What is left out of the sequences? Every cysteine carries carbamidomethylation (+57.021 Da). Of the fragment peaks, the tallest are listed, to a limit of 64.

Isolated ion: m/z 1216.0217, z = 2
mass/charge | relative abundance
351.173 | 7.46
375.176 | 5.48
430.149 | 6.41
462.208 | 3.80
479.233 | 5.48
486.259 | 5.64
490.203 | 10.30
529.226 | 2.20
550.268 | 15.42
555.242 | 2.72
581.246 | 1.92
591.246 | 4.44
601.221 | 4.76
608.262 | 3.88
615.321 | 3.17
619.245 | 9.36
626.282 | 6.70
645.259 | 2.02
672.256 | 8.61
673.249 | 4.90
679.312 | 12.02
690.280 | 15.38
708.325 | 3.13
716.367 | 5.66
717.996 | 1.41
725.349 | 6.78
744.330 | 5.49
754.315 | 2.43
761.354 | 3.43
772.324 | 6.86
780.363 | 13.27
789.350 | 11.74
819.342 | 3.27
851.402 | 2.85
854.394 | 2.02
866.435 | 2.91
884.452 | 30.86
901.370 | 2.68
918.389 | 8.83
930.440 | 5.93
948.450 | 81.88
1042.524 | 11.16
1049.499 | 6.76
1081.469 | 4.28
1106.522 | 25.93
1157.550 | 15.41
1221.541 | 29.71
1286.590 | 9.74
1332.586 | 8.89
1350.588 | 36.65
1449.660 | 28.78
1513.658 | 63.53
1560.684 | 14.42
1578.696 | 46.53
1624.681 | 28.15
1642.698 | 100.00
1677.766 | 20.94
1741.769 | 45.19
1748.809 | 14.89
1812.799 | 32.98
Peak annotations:
mz,ion
351.173,y3
479.233,y4
550.268,y5
679.312,y6
780.363,y7
851.402,y8
948.450,y9
1049.499,y10
1106.522,y11
1221.541,y12
1350.588,y13
1513.658,y14
1642.698,y15
1741.769,y16
1812.799,y17
375.176,b3
490.203,b4
619.245,b5
690.280,b6
789.350,b7
918.389,b8
1081.469,b9
462.208,y4-NH3
716.367,y7-CH4SO
884.452,y9-CH4SO
930.440,y9-H2O
1042.524,y11-CH4SO
1157.550,y12-CH4SO
1286.590,y13-CH4SO
1332.586,y13-H2O
1449.660,y14-CH4SO
1578.696,y15-CH4SO
1624.681,y15-H2O
1677.766,y16-CH4SO
1748.809,y17-CH4SO
555.242,b5-CH4SO
626.282,b6-CH4SO
673.249,b6-NH3
725.349,b7-CH4SO
772.324,b7-NH3
854.394,b8-CH4SO
901.370,b8-NH3
591.246,a5
761.354,a7
Candidate sequences:
- M(+15.99)LNDEAVEYEDGTPATEAQM(+15.99)GK | 99%
Molecular formula: C99H155N25O42S2 | Monoisotopic mass: 2430.0203 Da | Mass error: +3.5 ppm | Taxon: Arabidopsis thaliana | Residues whose order the peaks leave open: M1-N3, M20-K22

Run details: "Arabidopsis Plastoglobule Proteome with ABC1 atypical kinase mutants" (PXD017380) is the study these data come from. Organism(s): Arabidopsis thaliana. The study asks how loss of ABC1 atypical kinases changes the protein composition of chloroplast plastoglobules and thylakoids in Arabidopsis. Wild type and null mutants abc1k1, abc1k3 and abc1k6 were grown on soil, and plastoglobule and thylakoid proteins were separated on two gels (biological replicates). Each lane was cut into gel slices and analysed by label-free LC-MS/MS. The sample: strain: Col-0; time: 2.5 weeks growth; medium: soil, 16 hour photoperiod. Digestion protease: trypsin. Measured on Q Exactive.